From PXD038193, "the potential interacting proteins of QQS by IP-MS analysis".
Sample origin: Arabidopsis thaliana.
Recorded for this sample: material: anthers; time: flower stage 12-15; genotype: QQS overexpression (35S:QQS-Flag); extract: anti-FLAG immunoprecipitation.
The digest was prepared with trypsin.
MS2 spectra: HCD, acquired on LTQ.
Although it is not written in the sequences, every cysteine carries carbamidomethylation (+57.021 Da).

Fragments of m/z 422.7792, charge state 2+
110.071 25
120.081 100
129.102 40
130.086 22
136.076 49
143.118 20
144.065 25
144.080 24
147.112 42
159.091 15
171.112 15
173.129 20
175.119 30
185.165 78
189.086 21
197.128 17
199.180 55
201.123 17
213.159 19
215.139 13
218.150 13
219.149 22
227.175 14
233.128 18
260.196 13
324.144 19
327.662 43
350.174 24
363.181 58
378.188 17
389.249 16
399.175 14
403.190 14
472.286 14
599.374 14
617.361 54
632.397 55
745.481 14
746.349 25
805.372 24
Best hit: LVTSLLAK
Posterior probability: 0.35
Close rivals: VLSLTLAK (0.20)
The evidence is split between these peptides.
Interpreted peaks under the best match: [(147.112, "y1"), (218.150, "y2"), (632.397, "y6"), (213.159, "b2"), (129.102, "y1-H2O"), (130.086, "y1-NH3"), (201.123, "y2-NH3"), (185.165, "a2")]